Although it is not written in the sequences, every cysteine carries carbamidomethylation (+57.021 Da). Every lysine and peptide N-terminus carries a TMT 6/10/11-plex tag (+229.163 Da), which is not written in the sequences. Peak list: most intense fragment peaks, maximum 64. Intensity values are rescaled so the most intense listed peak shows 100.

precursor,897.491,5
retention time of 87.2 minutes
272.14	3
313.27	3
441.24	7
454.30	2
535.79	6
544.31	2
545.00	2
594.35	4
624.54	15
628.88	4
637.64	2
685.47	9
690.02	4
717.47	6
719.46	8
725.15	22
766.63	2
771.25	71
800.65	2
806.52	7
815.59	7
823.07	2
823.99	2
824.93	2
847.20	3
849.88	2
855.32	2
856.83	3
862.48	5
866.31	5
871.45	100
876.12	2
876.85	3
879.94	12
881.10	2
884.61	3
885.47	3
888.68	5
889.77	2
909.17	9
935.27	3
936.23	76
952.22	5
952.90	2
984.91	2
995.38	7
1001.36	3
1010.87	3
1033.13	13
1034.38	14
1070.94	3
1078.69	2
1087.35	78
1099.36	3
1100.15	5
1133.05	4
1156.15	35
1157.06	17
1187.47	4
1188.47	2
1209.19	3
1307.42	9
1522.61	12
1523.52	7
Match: AASAFFTYVSLNQEGKPM[Oxidation]PVPQLVPETEDEKK
How sure: very high, 99%
PTMs: oxidation on M18; Elemental formula: C192[13C]16H328N42[15N]4O60S; Calculated mass: 4482.4168 Da; Matched intensity: 50%; Backbone bonds with an ion: 7 of 31; Protein match: Cytosolic acyl coenzyme A thioester hydrolase (Acot7, Q91V12); Observed mass: 4482.419 Da; Order not fixed by the main ion series: A1-L11, N12-E14, G15-K16, P17-M18, P19-V20, P21-V24, P25-D29, E30-K32
Annotation:
- 862.48: y3
- 717.47: y8(2+)
- 936.23: y12(2+)
- 1034.38: y14(2+)
- 1156.15: y16(2+)
- 771.25: y16(3+)
- 1033.13: y21(3+)
- 879.94: b14(2+)
- 1087.35: b16(2+)
- 1209.19: b18(2+)
- 1307.42: b20(2+)
- 441.24: b3-H2O
- 806.52: b6-H2O

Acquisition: The sample was prepared from Mus musculus. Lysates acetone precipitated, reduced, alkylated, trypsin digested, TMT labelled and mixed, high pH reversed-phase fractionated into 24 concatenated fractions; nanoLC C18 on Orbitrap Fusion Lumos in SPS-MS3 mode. enzyme=trypsin. Peptides were fragmented with CID. Fragment m/z values are accurate only to about 0.5.